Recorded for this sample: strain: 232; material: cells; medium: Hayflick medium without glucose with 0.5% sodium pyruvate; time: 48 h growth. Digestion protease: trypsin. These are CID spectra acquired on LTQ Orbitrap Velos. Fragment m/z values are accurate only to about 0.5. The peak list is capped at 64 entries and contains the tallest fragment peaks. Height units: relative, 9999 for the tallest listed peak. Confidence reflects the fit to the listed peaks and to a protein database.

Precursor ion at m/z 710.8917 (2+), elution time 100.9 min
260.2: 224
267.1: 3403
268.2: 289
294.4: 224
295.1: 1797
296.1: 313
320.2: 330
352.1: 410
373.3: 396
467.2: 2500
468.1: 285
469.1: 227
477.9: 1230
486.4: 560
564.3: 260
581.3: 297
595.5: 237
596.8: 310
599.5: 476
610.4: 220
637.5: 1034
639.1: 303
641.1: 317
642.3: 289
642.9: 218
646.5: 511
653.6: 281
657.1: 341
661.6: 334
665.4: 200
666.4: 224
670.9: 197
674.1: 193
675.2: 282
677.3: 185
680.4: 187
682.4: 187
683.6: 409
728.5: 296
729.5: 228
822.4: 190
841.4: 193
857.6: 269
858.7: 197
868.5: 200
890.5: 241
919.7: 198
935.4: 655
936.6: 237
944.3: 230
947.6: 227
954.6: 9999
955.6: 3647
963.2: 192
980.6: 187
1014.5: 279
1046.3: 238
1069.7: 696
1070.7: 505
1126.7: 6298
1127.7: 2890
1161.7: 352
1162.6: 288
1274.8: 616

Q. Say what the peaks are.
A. 260.2: y(2), 373.3: y(3), 486.4: y(4), 599.5: y(5), 728.5: y(6), 857.6: y(7), 954.6: y(8), 477.9: y(8)++, 1069.7: y(9), 1126.7: y(10), 637.5: y(11)++, 295.1: b(2), 352.1: b(3), 467.2: b(4), 564.3: b(5), 822.4: b(7), 935.4: b(8), 1161.7: b(10), 1274.8: b(11), 936.6: y(8)-H2O, 267.1: a(2), 468.1: b(4) 13C, 955.6: y(8) 13C, 1070.7: y(9) 13C, 1127.7: y(10) 13C, 1162.6: b(10) 13C

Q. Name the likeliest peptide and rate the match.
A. FFGDPEEILILK
Estimated confidence: 0.99

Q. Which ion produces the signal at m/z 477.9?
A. m/z: 477.9 | Ion: y(8)++ | Description: the last 8 residues (PEEILILK), charge 2+

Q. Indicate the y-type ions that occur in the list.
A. y2, y3, y4, y5, y6, y7, y8, y9, y10 and y11.